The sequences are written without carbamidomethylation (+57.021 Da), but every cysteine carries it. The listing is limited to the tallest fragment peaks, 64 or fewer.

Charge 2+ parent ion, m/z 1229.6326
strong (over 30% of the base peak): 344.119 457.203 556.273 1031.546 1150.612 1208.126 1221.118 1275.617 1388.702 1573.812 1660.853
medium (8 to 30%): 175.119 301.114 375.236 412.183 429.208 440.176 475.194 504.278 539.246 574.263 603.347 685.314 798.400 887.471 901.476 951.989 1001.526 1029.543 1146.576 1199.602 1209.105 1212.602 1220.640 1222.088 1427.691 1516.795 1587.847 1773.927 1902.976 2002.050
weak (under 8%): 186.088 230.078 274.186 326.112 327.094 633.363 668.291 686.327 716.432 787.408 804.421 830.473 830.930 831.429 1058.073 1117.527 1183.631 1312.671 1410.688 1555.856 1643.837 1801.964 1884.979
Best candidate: (carb)-DANIVELSGKLEDSNNLVESLR [0.70]
Neutral mass: 2457.251 Da
Labelled peaks: 175.119 = y1, 186.088 = int AN, 230.078 = b2, 326.112 = b3-H2O, 327.094 = b3-NH3, 344.119 = b3, 375.236 = y3, 429.208 = a4, 440.176 = b4-NH3, 457.203 = b4, 504.278 = y4, 539.246 = b5-NH3, 556.273 = b5, 603.347 = y5, 668.291 = b6-NH3, 685.314 = b6, 716.432 = y6, 787.408 = y14(2+), 798.400 = b7, 830.473 = y7, 830.930 = y15(2+), 831.429 = y15(2+) 13C, 887.471 = y16(2+), 951.989 = y17(2+), 1001.526 = y18(2+), 1031.546 = y9, 1058.073 = y19(2+), 1146.576 = y10, 1150.612 = y21(2+), 1183.631 = b11, 1221.118 = precursor-NH3(2+), 1275.617 = y11, 1312.671 = b12, 1388.702 = y12, 1410.688 = b13-NH3, 1427.691 = b13, 1516.795 = y13, 1573.812 = y14, 1643.837 = y15-NH3, 1660.853 = y15, 1773.927 = y16, 1884.979 = y17-H2O, 1902.976 = y17, 2002.050 = y18

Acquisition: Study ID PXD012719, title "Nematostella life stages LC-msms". The sample is from Nematostella vectensis. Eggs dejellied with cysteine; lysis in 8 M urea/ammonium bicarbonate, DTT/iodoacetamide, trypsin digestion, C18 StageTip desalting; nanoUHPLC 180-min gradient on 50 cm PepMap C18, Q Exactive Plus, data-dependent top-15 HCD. Cleavage enzyme: trypsin. Fragmentation technique: HCD.